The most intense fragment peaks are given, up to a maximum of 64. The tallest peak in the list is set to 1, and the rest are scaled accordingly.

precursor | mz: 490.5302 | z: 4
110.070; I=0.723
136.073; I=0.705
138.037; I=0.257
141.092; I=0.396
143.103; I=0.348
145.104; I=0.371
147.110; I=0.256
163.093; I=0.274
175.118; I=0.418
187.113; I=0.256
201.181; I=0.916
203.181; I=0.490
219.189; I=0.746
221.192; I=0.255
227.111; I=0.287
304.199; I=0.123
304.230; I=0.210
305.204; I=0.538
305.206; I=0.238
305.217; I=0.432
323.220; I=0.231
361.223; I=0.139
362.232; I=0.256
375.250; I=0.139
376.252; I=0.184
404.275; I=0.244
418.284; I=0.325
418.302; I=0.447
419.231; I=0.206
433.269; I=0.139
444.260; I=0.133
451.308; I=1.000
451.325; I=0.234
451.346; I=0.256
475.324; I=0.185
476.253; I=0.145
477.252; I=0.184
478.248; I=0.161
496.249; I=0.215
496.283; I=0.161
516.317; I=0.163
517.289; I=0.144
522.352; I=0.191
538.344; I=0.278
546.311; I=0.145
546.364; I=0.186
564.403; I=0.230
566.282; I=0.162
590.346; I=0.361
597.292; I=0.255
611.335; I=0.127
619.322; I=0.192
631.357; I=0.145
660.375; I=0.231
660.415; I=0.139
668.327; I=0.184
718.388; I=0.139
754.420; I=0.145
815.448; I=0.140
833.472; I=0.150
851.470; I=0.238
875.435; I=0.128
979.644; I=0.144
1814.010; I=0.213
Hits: {"(+304.21)-LQNYTLAPESSK(+304.21)": "very likely"}
Chemical formula: C73[13C]14H143N21[15N]2O27
Calculated monoisotopic mass: 1958.0934 Da
Precursor error: -0.9 ppm
Bond coverage: 6 of 11
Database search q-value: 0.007
Species: Arachis hypogaea
Precursor neutral mass: 1958.092 Da
Residues the ladder does not order: N3-A7, E9-S10
Labelled peaks: 136.073 -> imm. Y | 418.302 -> b1 | 451.325 -> y1 | 538.344 -> y2 | 546.364 -> b2 | 754.420 -> y4 | 833.472 -> y5-18 | 851.470 -> y5

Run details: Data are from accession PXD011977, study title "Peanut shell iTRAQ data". Species of origin: Arachis hypogaea. Cleaved with trypsin. Tandem mass spectra were obtained on TripleTOF 5600.